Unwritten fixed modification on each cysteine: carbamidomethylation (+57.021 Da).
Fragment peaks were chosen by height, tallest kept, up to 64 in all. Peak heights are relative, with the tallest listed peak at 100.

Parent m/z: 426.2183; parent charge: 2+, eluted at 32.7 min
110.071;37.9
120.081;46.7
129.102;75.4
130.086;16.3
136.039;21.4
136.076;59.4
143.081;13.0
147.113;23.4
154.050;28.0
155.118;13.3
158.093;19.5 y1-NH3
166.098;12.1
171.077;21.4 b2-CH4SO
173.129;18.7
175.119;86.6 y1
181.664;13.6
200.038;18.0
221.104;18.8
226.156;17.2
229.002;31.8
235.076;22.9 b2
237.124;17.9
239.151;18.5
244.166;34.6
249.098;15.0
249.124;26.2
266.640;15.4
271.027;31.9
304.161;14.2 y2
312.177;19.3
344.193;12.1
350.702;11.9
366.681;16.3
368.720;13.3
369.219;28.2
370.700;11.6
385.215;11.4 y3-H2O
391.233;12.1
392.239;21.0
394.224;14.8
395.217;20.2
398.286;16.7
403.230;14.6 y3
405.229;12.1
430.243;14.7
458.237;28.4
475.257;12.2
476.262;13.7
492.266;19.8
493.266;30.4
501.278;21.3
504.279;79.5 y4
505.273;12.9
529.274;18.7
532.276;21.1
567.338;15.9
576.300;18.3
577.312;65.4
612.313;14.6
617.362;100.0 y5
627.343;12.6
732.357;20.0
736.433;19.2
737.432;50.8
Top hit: SM(+15.99)ITVER (confident, 99%)
Mods: oxidation on M2
Monoisotopic mass: 850.4219 Da
Precursor mass error: +0.2 ppm
Protein match: Pyrrolidone-carboxylate peptidase (pcp, P9WIJ5)
Position in protein: 75-81

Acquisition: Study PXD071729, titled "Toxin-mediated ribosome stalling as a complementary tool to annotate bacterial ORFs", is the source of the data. organism=Mycobacterium tuberculosis H37Rv. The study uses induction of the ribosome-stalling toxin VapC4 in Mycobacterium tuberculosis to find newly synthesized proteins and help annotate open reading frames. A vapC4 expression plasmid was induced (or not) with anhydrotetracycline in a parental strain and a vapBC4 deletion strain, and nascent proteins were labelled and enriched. The peptides result from digestion with trypsin. Instrument of acquisition: Orbitrap Eclipse.